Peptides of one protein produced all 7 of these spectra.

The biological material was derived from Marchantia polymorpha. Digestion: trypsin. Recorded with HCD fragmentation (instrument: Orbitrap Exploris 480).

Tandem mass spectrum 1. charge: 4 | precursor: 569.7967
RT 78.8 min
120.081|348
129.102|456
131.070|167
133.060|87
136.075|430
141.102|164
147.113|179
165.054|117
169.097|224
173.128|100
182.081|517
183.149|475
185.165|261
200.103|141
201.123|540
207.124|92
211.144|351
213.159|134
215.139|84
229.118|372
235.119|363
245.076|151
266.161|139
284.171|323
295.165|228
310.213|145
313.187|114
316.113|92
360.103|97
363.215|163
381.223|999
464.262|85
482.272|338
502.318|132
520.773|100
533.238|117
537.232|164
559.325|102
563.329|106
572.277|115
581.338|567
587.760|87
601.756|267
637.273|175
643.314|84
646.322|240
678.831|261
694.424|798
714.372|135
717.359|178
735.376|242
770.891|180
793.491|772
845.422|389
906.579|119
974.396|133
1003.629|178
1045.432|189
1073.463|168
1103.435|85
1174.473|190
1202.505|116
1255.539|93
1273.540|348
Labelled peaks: 147.113 -> y1 +K; 284.171 -> y2 +H; 381.223 -> y3 +P; 482.272 -> y4 +T; 581.338 -> y5 +V; 694.424 -> y6 +L; 793.491 -> y7 +V; 906.579 -> y8 +I; 1003.629 -> y9 +P; 502.318 -> y9^2; 229.118 -> b2 +VE; 714.372 -> b6; 1073.463 -> b9 +EDD; 537.232 -> b9^2; 1202.505 -> b10 +E; 601.756 -> b10^2; 1273.540 -> b11 +A; 637.273 -> b11^2; 129.102 -> y1-18; 266.161 -> y2-18; 363.215 -> y3-18; 464.262 -> y4-18; 563.329 -> y5-18; 1255.539 -> b11-18; 201.123 -> a2; 141.102 -> int(AP-28); 169.097 -> int(AP); 183.149 -> int(PI-28); 185.165 -> int(IV-28); 207.124 -> int(PH-28); 211.144 -> int(PI); 213.159 -> int(IV); 235.119 -> int(PH); 245.076 -> int(ED); 310.213 -> int(PIV); 316.113 -> int(DEA); 360.103 -> int(EDD)
Peptide candidates:
1) VEDKLEEDDEAPIVLVTPHK - near certain

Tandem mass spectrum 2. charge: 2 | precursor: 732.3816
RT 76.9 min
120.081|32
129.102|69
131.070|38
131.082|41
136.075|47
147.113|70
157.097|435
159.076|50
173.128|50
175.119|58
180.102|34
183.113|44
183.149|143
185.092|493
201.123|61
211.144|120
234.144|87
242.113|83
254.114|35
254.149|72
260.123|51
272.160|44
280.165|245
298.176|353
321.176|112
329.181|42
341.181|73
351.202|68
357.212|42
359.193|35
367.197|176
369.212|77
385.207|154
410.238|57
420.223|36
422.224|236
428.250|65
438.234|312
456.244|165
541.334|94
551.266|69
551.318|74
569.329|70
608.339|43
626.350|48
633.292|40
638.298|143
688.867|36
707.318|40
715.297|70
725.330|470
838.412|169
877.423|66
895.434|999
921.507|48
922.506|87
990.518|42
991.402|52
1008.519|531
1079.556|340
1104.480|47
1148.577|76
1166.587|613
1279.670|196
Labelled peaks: 147.113 -> y1 +K; 234.144 -> y2 +S; 321.176 -> y3 +S; 422.224 -> y4 +T; 551.266 -> y5 +E; 638.298 -> y6 +S; 725.330 -> y7 +S; 838.412 -> y8 +I; 895.434 -> y9 +G; 1008.519 -> y10 +L; 1079.556 -> y11 +A; 1166.587 -> y12 +S; 1279.670 -> y13 +L; 688.867 -> y14^2 +P; 185.092 -> b2 +SP; 298.176 -> b3 +L; 385.207 -> b4 +S; 456.244 -> b5 +A; 569.329 -> b6 +L; 626.350 -> b7 +G; 129.102 -> y1-18; 707.318 -> y7-18; 877.423 -> y9-18; 1148.577 -> y12-18; 280.165 -> b3-18; 367.197 -> b4-18; 438.234 -> b5-18; 551.318 -> b6-18; 608.339 -> b7-18; 157.097 -> a2; 357.212 -> a4; 428.250 -> a5; 541.334 -> a6; 131.082 -> int(SA-28); 159.076 -> int(SA); 173.128 -> int(LS-28); 183.113 -> int(LS-18); 183.149 -> int(PL-28); 201.123 -> int(LS); 211.144 -> int(PL); 254.149 -> int(LSA-18); 272.160 -> int(LSA); 329.181 -> int(SALG); 369.212 -> int(PLSA)
Peptide candidates:
1) SPLSALGISSETSSK - near certain

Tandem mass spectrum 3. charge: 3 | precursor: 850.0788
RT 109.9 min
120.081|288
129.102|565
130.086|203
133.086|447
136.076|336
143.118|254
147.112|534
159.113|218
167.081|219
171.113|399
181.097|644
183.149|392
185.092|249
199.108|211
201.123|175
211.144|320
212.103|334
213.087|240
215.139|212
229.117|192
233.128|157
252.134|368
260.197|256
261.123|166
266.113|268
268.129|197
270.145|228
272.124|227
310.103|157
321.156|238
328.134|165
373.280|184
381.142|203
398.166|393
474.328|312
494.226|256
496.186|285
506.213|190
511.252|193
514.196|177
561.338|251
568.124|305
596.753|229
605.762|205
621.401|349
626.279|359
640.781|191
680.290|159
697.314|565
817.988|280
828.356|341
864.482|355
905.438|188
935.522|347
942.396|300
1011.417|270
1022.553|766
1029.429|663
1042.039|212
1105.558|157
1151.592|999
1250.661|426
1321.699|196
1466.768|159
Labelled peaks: 147.112 -> y1 +K; 260.197 -> y2 +L; 373.280 -> y3 +L; 474.328 -> y4 +T; 621.401 -> y5 +F; 864.482 -> y7 +NE; 935.522 -> y8 +A; 1022.553 -> y9 +S; 1151.592 -> y10 +E; 1250.661 -> y11 +V; 1321.699 -> y12 +A; 212.103 -> b2 +NP; 398.166 -> b4 +DA; 511.252 -> b5 +L; 626.279 -> b6 +D; 697.314 -> b7 +A; 828.356 -> b8 +M; 942.396 -> b9 +N; 1029.429 -> b10 +S; 129.102 -> y1-18; 130.086 -> y1-17; 310.103 -> b3-17; 381.142 -> b4-17; 494.226 -> b5-17; 680.290 -> b7-17; 1011.417 -> b10-18; 143.118 -> int(AV-28); 167.081 -> int(SP-18); 171.113 -> int(AV); 181.097 -> int(PT-18); 185.092 -> int(SP); 199.108 -> int(PT); 201.123 -> int(LD-28); 213.087 -> int(PD); 215.139 -> int(TL); 229.117 -> int(LD); 252.134 -> int(PTA-18); 270.145 -> int(PTA); 120.081 -> imm F
Peptide candidates:
1) NPDALDAMNSPTAVESANEFTLLK - near certain

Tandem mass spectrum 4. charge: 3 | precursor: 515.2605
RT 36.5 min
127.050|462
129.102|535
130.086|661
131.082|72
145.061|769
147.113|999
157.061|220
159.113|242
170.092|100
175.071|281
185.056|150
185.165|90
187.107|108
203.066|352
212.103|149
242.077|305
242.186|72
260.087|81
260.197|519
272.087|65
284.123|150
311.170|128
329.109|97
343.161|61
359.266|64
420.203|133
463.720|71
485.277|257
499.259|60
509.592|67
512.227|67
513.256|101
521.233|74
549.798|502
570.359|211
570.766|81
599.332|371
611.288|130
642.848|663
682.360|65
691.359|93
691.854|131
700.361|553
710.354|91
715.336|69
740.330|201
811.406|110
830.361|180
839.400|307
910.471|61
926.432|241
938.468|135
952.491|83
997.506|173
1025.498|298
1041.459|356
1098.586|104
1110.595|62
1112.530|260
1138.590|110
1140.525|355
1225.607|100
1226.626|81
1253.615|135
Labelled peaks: 147.113 -> y1 +K; 260.197 -> y2 +I; 359.266 -> y3 +V; 570.359 -> y5 +PN; 485.277 -> y8^2 +NRE; 1098.586 -> y9 +E; 549.798 -> y9^2; 599.332 -> y10^2 +V; 642.848 -> y11^2 +S; 700.361 -> y12^2 +D; 145.061 -> b2 +GS; 260.087 -> b3 +D; 129.102 -> y1-18; 130.086 -> y1-17; 242.186 -> y2-18; 691.359 -> y12-18^2; 691.854 -> y12-17^2; 127.050 -> b2-18; 242.077 -> b3-18; 329.109 -> b4-18; 159.113 -> int(SV-28); 175.071 -> int(SD-28); 185.056 -> int(SD-18); 187.107 -> int(SV); 203.066 -> int(SD); 212.103 -> int(PN); 311.170 -> int(PNV); 343.161 -> int(VEN); 499.259 -> int(VENR)
Peptide candidates:
1) GSDSVENREPNVIK - near certain

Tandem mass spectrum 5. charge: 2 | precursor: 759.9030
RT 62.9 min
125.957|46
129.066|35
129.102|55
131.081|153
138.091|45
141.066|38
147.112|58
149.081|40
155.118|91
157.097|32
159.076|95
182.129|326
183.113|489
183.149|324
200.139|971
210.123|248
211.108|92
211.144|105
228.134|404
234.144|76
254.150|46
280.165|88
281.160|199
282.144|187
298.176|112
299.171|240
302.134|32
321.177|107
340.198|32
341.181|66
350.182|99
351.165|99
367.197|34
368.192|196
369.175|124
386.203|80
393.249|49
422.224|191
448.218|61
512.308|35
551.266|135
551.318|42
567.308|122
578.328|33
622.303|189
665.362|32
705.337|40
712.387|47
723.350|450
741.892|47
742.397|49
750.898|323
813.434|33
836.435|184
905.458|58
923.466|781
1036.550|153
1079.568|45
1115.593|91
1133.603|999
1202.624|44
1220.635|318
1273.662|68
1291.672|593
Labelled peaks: 147.112 -> y1 +K; 234.144 -> y2 +S; 321.177 -> y3 +S; 422.224 -> y4 +T; 551.266 -> y5 +E; 622.303 -> y6 +A; 723.350 -> y7 +T; 836.435 -> y8 +I; 923.466 -> y9 +S; 1036.550 -> y10 +I; 1133.603 -> y11 +P; 567.308 -> y11^2; 1220.635 -> y12 +S; 1291.672 -> y13 +A; 228.134 -> b2 +QV; 299.171 -> b3 +A; 386.203 -> b4 +S; 129.102 -> y1-18; 705.337 -> y7-18; 905.458 -> y9-18; 1115.593 -> y11-18; 1202.624 -> y12-18; 1273.662 -> y13-18; 210.123 -> b2-18; 211.108 -> b2-17; 281.160 -> b3-18; 282.144 -> b3-17; 368.192 -> b4-18; 369.175 -> b4-17; 578.328 -> b6-18; 665.362 -> b7-18; 1079.568 -> b11-18; 200.139 -> a2; 750.898 -> parent-18^2; 131.081 -> int(AS-28); 141.066 -> int(AS-18); 159.076 -> int(AS); 183.149 -> int(PI-28); 211.144 -> int(PI); 280.165 -> int(SPI-18); 298.176 -> int(SPI); 302.134 -> int(TAE); 512.308 -> int(PISIT)
Peptide candidates:
1) QVASPISITAETSSK - near certain

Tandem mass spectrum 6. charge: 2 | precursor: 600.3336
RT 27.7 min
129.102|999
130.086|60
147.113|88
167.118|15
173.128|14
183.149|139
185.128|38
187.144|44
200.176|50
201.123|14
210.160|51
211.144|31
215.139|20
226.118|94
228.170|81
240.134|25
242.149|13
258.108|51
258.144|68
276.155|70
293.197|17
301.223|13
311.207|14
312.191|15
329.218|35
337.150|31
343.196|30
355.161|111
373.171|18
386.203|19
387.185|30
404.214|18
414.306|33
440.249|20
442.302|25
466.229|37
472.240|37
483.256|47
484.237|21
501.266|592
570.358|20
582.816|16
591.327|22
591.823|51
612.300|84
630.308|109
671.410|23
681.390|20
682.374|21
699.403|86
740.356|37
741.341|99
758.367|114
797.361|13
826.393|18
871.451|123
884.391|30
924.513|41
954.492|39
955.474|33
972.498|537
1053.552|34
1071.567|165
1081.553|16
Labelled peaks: 147.113 -> y1 +K; 276.155 -> y2 +E; 404.214 -> y3 +Q; 501.266 -> y4 +P; 630.308 -> y5 +E; 758.367 -> y6 +Q; 871.451 -> y7 +L; 972.498 -> y8 +T; 1071.567 -> y9 +V; 228.170 -> b2 +KV; 329.218 -> b3 +T; 442.302 -> b4 +L; 570.358 -> b5 +Q; 699.403 -> b6 +E; 924.513 -> b8 +PQ; 1053.552 -> b9 +E; 129.102 -> y1-18; 130.086 -> y1-17; 258.144 -> y2-18; 386.203 -> y3-18; 387.185 -> y3-17; 483.256 -> y4-18; 484.237 -> y4-17; 612.300 -> y5-18; 740.356 -> y6-18; 741.341 -> y6-17; 954.492 -> y8-18; 955.474 -> y8-17; 210.160 -> b2-18; 211.144 -> b2-17; 311.207 -> b3-18; 312.191 -> b3-17; 681.390 -> b6-18; 682.374 -> b6-17; 200.176 -> a2; 301.223 -> a3; 414.306 -> a4; 671.410 -> a6; 591.327 -> parent-18^2; 591.823 -> parent-17^2; 173.128 -> int(VT-28); 187.144 -> int(TL-28); 201.123 -> int(VT); 215.139 -> int(TL); 226.118 -> int(PQ); 242.149 -> int(LQ); 258.108 -> int(QE); 337.150 -> int(QEP-18); 343.196 -> int(TLQ); 355.161 -> int(QEP); 472.240 -> int(TLQE)
Peptide candidates:
1) KVTLQEPQEK - near certain

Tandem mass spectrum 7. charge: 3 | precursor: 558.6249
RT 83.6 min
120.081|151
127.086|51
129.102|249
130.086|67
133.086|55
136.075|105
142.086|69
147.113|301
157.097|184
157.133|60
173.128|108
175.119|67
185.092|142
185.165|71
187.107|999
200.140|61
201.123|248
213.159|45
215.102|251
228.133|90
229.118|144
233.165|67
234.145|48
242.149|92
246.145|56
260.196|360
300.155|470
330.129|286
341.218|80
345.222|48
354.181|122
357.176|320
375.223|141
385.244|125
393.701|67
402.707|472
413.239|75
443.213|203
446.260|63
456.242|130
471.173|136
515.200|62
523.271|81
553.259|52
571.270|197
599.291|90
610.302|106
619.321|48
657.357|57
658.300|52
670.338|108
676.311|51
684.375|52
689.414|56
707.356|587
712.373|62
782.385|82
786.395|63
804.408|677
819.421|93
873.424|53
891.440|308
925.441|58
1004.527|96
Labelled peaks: 147.113 -> y1 +K; 234.145 -> y2 +S; 523.271 -> y5 +TTS; 610.302 -> y6 +S; 707.356 -> y7 +P; 354.181 -> y7^2; 804.408 -> y8 +P; 402.707 -> y8^2; 891.440 -> y9 +S; 1004.527 -> y10 +L; 215.102 -> b2 +DV; 330.129 -> b3 +D; 443.213 -> b4 +L; 571.270 -> b5 +Q; 670.338 -> b6 +V; 129.102 -> y1-18; 130.086 -> y1-17; 786.395 -> y8-18; 393.701 -> y8-18^2; 873.424 -> y9-18; 553.259 -> b5-18; 187.107 -> a2; 157.097 -> int(SP-28); 173.128 -> int(LS-28); 185.092 -> int(SP); 185.165 -> int(VL-28); 200.140 -> int(QV-28); 201.123 -> int(LS); 213.159 -> int(VL); 228.133 -> int(QV); 229.118 -> int(DL); 242.149 -> int(LQ); 341.218 -> int(LQV); 357.176 -> int(DLQ); 456.242 -> int(VDLQ)
Peptide candidates:
1) DVDLQVLSPPSTTSSK - near certain

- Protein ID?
  Uncharacterized protein (AXG93_1823s1020, A0A176VWK6).